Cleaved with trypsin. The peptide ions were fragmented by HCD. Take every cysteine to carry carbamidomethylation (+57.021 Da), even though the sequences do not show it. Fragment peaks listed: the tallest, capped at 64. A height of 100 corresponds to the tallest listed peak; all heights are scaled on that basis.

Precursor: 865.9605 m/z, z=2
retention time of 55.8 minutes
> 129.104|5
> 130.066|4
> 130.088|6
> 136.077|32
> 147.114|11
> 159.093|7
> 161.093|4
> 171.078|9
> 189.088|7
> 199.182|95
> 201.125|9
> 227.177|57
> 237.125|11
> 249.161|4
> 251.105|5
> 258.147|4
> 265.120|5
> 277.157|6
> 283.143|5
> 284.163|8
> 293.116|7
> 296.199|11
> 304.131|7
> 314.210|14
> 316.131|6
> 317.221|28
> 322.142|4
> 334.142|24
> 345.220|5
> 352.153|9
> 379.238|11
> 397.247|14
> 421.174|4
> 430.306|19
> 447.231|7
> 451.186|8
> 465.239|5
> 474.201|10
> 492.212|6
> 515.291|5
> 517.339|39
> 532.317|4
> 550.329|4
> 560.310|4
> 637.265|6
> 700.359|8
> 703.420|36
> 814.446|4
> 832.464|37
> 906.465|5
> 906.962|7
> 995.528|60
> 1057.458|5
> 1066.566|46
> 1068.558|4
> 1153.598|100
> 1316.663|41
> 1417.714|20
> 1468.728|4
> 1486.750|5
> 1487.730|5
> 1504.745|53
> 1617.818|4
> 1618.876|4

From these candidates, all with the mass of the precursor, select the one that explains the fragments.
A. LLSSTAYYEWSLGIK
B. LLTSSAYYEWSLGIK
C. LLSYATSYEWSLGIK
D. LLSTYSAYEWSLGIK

Answer D: LLSTYSAYEWSLGIK. Series b and y, matched ions: 12 for A, 11 for B, 12 for C and 15 for D.

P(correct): 0.99
Marked peaks: y10 = 1153.598, a2 = 199.182, y8 = 995.528, b2 = 227.177, y13 = 1504.745, y9 = 1066.566, y11 = 1316.663, y5 = 517.339, y7 = 832.464, y6 = 703.420, imm. Y = 136.077, y3 = 317.221, int(STY-H2O) = 334.142, y12 = 1417.714, y4 = 430.306, b4-H2O = 397.247, b3 = 314.210, y1 = 147.114, b3-H2O = 296.199, int(TY-CO) = 237.125, int(LS) = 201.125, int(STY) = 352.153, int(ST-H2O) = 171.078, y12-H2O²⁺ = 700.359, int(SAYE) = 451.186, int(ST) = 189.088, imm. W = 159.093, int(YSA-H2O) = 304.131, int(YE) = 293.116, y1-NH3 = 130.088, int(EW) = 316.131, int(TY) = 265.120, int(LSTY) = 465.239, y1-H2O = 129.104, int(YS) = 251.105, y13-NH3 = 1487.730, int(ST-CO) = 161.093, int(SLG) = 258.147, int(YSA) = 322.142, y7-H2O = 814.446, b5-H2O = 560.310, y14 = 1617.818